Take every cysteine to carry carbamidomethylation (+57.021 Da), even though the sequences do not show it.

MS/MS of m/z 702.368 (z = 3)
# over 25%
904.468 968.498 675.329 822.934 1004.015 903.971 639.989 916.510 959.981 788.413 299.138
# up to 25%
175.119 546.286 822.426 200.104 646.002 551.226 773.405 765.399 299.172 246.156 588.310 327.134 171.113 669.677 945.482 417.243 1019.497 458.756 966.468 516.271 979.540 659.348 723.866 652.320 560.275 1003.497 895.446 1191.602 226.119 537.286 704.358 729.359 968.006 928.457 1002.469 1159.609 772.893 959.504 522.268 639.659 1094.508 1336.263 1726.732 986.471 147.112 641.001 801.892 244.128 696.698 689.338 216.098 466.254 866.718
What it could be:
- VAQYVVREEDKIEEIER - 99%
Modifications: none
Formula: C91H149N25O32
Calculated monoisotopic mass: 2104.0800 Da
Backbone bonds with an ion: 12 of 16
From protein: Chromodomain-helicase-DNA-binding protein 3 (CHD3, Q12873)
Protein positions: 1288-1304
Neutral mass: 2104.082 Da
Peak identities: 175.119 y1 | 417.243 y3 | 546.286 y4 | 675.329 y5 | 788.413 y6 | 916.510 y7 | 458.756 y7++ | 516.271 y8++ | 772.893 y12++ | 822.426 y13++ | 903.971 y14++ | 968.006 y15++ | 1003.497 y16++ | 171.113 b2 | 299.172 b3 | 659.348 b11++ | 895.446 y14-NH3++ | 696.698 precursor-NH3+++

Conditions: This sample is of Homo sapiens origin. The sample: strain: COLO320. Digest: trypsin. Fragment ions were generated by HCD.